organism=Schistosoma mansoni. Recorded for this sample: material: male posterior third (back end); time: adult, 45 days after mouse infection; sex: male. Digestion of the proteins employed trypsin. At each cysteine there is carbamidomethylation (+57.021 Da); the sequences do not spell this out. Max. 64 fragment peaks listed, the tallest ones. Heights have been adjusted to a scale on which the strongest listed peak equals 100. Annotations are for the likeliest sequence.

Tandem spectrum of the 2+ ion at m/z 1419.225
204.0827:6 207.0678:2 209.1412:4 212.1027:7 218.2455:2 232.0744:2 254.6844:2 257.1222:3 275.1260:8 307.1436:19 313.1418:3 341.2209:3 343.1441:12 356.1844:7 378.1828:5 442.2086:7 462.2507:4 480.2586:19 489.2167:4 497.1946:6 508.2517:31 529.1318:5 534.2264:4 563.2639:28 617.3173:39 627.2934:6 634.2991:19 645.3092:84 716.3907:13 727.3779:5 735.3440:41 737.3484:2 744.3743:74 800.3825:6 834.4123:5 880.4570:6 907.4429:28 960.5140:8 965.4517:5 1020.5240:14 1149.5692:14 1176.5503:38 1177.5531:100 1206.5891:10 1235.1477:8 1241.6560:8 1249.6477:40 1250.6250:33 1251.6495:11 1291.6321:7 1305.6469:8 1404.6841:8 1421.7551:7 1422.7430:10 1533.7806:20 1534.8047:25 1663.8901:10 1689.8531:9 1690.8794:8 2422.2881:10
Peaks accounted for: y2 +CK 307.1436 | y3 +A 378.1828 | y5 +GQ 563.2639 | y6 +A 634.2991 | y7 +T 735.3440 | y8 +V 834.4123 | y9 +M 965.4517 | y11 +PN 1176.5503 | b5 508.2517 | b6 +H 645.3092 | b7 +V 744.3743 | b8 +Y 907.4429 | b9 +L 1020.5240 | b10 +E 1149.5692 | b11 +G 1206.5891 | y4-NH3 489.2167 | b6-H2O 627.2934 | a5 480.2586 | a6 617.3173 | int PN 212.1027 | int AC 232.0744 | int AGQ 257.1222 | int HH 275.1260 | int PNM 343.1441 | int PNMV 442.2086
Assignment: ALADHHVYLEGTLLKPNMVTAGQACK (confident)
Molecular formula: C124H201N35O37S2; Monoisotopic mass: 2836.4364 Da; Intensity explained: 56%; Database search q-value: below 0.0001; Source protein: Fructose-bisphosphate aldolase (P53442); Protein positions: 216-241; Taxon: Schistosoma mansoni; Order taken from the database: A1-H5, T12-K15, P16-N17, G22-Q23, C25-K26